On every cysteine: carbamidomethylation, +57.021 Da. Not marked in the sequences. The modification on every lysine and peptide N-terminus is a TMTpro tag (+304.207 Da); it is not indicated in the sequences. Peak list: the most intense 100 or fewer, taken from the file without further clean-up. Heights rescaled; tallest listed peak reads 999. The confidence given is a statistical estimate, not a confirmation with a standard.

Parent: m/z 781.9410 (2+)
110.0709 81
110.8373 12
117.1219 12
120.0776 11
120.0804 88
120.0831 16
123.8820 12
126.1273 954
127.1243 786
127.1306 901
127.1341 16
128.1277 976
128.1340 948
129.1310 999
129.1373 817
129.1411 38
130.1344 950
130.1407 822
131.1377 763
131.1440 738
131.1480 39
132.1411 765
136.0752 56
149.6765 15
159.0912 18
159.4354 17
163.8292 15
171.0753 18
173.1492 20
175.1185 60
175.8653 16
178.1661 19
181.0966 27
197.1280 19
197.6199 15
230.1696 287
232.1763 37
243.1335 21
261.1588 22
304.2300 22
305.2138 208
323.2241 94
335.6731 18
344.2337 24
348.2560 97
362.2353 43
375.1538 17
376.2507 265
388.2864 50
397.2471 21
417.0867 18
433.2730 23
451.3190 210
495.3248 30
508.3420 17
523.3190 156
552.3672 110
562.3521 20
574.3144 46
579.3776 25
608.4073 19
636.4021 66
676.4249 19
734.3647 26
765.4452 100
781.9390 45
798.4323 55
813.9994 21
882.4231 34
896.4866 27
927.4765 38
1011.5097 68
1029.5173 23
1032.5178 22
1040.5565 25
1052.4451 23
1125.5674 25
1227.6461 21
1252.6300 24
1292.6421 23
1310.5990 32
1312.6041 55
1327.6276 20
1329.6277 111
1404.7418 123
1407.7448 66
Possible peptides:
#1 AFLEMDTK [0.99]
Calculated mass: 1561.8671 Da
Error: +0.2 ppm
Share of listed intensity explained: 86%
Cleavages seen: 7 of 7
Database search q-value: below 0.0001
Source protein: Alpha-mannosidase 2 (Man2a1, P27046)
Neutral mass: 1561.867 Da
Residues the ladder does not order: none
Labelled peaks:
y1	451.3190
y2	552.3672
y4	798.4323
y5	927.4765
y6	1040.5565
b1	376.2507
b2	523.3190
b3	636.4021
b4	765.4452
b5	896.4866
b6	1011.5097
a1	348.2560
a2	495.3248
a3	608.4073
p^2	781.9390
imm(F)	120.0804
intact tag	305.2138
reporter	126.1273
reporter	127.1243
reporter	127.1306
reporter	127.1341
reporter	128.1277
reporter	128.1340
reporter	129.1310
reporter	129.1373
reporter	129.1411
reporter	130.1344
reporter	130.1407
reporter	131.1377
reporter	131.1440
reporter	131.1480
reporter	132.1411

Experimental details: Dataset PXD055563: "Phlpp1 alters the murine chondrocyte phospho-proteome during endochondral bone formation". Sample organism: Mus musculus. Sample details: material: chondrocytes; extract: total protein (unenriched); fraction: 09. The peptides result from digestion with trypsin. The instrument used was Orbitrap Fusion Lumos.